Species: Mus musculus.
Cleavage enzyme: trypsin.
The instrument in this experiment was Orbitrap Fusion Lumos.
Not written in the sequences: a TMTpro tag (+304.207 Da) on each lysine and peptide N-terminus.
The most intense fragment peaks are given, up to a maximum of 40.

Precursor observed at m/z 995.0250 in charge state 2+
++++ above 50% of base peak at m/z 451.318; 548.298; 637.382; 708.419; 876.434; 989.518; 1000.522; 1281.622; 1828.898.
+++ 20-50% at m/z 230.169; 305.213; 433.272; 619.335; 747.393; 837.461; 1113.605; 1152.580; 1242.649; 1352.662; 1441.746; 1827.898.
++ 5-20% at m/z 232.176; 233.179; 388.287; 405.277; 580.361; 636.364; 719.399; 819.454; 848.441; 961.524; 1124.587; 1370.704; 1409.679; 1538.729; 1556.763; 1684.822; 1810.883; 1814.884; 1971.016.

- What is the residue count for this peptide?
  The peptide is 12 residues long.

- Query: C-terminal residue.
  K, lysine.

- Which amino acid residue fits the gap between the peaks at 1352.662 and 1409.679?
  For a gap of 57.017, the match is glycine (G), with residue mass 57.021.

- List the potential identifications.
  QDAQELYEAGEK (0.99)

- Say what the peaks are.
  451.318 -> y(1) +K; 580.361 -> y(2) +E; 637.382 -> y(3) +G; 708.419 -> y(4) +A; 837.461 -> y(5) +E; 1000.522 -> y(6) +Y; 1113.605 -> y(7) +L; 1242.649 -> y(8) +E; 1370.704 -> y(9) +Q; 1441.746 -> y(10) +A; 1556.763 -> y(11) +D; 433.272 -> b(1) +Q; 548.298 -> b(2) +D; 619.335 -> b(3) +A; 747.393 -> b(4) +Q; 876.434 -> b(5) +E; 989.518 -> b(6) +L; 1152.580 -> b(7) +Y; 1281.622 -> b(8) +E; 1352.662 -> b(9) +A; 1409.679 -> b(10) +G; 1538.729 -> b(11) +E; 819.454 -> y(5)-H2O; 405.277 -> a(1); 719.399 -> a(4); 848.441 -> a(5); 961.524 -> a(6); 1124.587 -> a(7); 305.213 -> intact tag

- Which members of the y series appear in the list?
  y1, y2, y3, y4, y5, y6, y7, y8, y9, y10 and y11.